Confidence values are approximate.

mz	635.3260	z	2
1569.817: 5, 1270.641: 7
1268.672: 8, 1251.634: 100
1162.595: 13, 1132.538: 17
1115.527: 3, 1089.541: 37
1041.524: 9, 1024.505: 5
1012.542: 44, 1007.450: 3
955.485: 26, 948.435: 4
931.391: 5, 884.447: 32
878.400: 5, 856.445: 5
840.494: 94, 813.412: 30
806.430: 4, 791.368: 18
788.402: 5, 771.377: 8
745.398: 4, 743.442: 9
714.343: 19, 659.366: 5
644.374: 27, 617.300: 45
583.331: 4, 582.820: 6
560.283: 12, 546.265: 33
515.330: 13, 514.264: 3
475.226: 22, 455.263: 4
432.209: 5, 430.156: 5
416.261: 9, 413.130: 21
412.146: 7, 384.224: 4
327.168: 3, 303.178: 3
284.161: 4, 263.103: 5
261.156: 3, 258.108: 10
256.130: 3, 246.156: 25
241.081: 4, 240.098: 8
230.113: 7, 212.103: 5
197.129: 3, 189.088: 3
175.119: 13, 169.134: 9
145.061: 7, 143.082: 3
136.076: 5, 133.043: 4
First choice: QED[Carbamidomethyl]PVEVLQR
Estimated confidence: highly likely, 90%
Modified residues: carbamidomethylation on D3
Monoisotopic mass: 1268.6361 Da
Share of listed intensity explained: 31%
Protein match: Zinc-dependent alcohol dehydrogenase (DT376_06370, A0A367MDR6)
Stretches of unproven order: Q1-E2
Interpreted peaks: 175.119 -> y1 | 230.113 -> a2 | 240.098 -> b2-18 | 241.081 -> b2-17 | 258.108 -> b2 | 303.178 -> y2 | 412.146 -> b3-18 | 413.130 -> b3-17 | 416.261 -> y3 | 430.156 -> b3 | 515.330 -> y4 | 644.374 -> y5 | 743.442 -> y6 | 840.494 -> y7 | 1012.542 -> y8

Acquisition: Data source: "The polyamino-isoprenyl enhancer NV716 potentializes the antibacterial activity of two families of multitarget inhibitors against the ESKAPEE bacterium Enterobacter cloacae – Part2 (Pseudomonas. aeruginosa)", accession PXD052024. Derived from Pseudomonas aeruginosa BWHPSA046. Sample conditions: strain: PAO1; material: total cell lysate; extract: streptavidin enrichment of desthiobiotin-clicked proteins. The protease here was trypsin. The instrument in this experiment was Q Exactive Plus. These are deconvoluted peaks, so an ion of higher charge, the precursor included, can appear at its 1+ m/z.